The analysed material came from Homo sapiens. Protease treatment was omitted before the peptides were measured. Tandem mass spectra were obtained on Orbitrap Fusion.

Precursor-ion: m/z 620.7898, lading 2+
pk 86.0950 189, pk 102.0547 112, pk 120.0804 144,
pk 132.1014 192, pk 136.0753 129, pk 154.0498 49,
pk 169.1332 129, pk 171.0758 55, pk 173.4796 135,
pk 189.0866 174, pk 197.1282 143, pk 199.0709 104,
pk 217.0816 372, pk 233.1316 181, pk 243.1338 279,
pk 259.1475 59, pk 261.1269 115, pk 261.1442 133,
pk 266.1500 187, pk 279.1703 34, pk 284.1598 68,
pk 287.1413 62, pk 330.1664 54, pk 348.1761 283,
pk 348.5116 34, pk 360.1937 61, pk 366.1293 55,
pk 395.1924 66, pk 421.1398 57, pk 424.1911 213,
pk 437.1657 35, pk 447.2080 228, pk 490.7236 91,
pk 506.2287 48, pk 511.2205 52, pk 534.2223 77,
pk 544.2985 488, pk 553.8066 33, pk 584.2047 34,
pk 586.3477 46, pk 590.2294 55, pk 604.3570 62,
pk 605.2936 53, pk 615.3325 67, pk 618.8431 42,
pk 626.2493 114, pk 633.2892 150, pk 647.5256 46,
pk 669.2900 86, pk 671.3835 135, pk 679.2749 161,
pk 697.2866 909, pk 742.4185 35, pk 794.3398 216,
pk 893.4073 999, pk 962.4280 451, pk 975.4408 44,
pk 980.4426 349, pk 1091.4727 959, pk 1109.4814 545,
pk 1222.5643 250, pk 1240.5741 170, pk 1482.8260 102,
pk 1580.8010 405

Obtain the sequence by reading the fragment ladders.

Since the precursor at m/z 620.7898 has charge 2+, its neutral mass is 1239.565 Da.

Start at 19.018 (water plus a proton) and follow the y series from the C-terminus:
y1 132.1014: +113.0836 = L/I
y2 261.1442: +129.0428 = E
y3 348.1761: +87.0319 = S
y5 544.2985: +196.1224 = a gap (could be P + V, in either order)
y6 615.3325: +71.0340 = A
From the last y ion up to MH+: 625.24 = unidentified residues

b series, read from the N-terminus, beginning at a proton (1.007):
b2 261.1269: +260.1196 = a gap (could be L/I + M(+15.99), or P + Y, in either order)
b3 424.1911: +163.0642 = Y
b4 511.2205: +87.0294 = S
b5 626.2493: +115.0288 = D
b6 697.2866: +71.0373 = A
b7 794.3398: +97.0532 = P
b8 893.4073: +99.0675 = V
b9 980.4426: +87.0353 = S
b10 1109.4814: +129.0388 = E
Going from the last b ion to the whole peptide (MH+ minus water): 113.08 = L/I

From these steps alone: (260.1196 Da)YSDAPVSEL. Mass does not tell L from I, so L stands for either.

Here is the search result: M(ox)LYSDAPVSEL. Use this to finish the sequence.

M(ox)L accounts for the 260.1196 gap (calc. 260.119).
Whole peptide: calculated 1239.569 Da, measured 1239.565.

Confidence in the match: strong
Ions assigned:
86.0950,imm(L/I)
102.0547,imm(E)
132.1014,y1
136.0753,imm(Y)
189.0866,internal SE-CO
197.1282,b2-CH4SO
199.0709,internal SE-H2O
217.0816,internal SE
233.1316,a2
243.1338,y2-H2O
261.1269,b2
261.1442,y2
266.1500,internal PVS-H2O
284.1598,internal PVS
330.1664,y3-H2O
348.1761,y3
360.1937,b3-CH4SO
366.1293,internal YSD
424.1911,b3
437.1657,internal YSDA
511.2205,b4
544.2985,y5
615.3325,y6
626.2493,b5
633.2892,b6-CH4SO
669.2900,a6
679.2749,b6-H2O
697.2866,b6
794.3398,b7
893.4073,b8
962.4280,b9-H2O
980.4426,b9
1091.4727,b10-H2O
1109.4814,b10
1240.5741,prec